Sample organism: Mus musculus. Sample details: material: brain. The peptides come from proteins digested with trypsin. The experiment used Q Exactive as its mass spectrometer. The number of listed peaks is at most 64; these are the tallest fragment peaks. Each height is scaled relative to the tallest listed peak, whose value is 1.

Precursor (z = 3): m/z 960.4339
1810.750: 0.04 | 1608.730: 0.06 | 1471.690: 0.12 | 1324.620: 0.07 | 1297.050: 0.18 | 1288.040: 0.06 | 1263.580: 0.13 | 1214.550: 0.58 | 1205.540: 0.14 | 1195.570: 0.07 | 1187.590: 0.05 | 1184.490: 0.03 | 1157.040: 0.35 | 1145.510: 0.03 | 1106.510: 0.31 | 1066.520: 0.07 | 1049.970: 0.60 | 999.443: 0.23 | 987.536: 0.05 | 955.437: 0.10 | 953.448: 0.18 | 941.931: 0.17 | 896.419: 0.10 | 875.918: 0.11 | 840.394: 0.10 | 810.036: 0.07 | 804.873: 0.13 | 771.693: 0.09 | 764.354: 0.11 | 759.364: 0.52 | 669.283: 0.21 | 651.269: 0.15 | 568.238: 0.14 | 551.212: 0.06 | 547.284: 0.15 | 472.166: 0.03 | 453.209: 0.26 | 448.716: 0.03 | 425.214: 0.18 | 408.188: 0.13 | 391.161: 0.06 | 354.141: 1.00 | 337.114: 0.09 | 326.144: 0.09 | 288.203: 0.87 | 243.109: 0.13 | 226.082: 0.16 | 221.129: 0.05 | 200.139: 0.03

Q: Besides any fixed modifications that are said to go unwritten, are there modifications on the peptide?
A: Yes. To report: cyclisation to pyroglutamate on the N-terminus.

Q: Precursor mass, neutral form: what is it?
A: From (m/z − 1.00728) × 3 we get 2878.280 Da.

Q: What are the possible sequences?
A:
1) [-17.0265]-QNQVDTLTDMAAHFEEIGHPDSGDIR [0.99]

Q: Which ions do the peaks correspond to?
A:
- 288.203: y2
- 547.284: y5
- 759.364: y7
- 896.419: y8
- 448.716: y8²⁺
- 953.448: y9
- 1066.520: y10
- 1195.570: y11
- 1324.620: y12
- 1471.690: y13
- 1608.730: y14
- 804.873: y14²⁺
- 840.394: y15²⁺
- 875.918: y16²⁺
- 1263.580: y23²⁺
- 226.082: b2
- 354.141: b3
- 453.209: b4
- 568.238: b5
- 669.283: b6
- 1205.540: y22-NH3²⁺
- 337.114: b3-NH3
- 551.212: b5-NH3
- 651.269: b6-H2O
- 764.354: b7-H2O
- 1288.040: b24-NH3²⁺
- 326.144: a3
- 425.214: a4
- 243.109: NQ internal
- 472.166: PDSGD internal

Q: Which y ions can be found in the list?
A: y2, y5, y7, y8, y9, y10, y11, y12, y13, y14, y15, y16 and y23.

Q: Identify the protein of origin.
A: Spectrin alpha chain, erythrocytic 1 (Spta1, P08032), residues 738 to 763.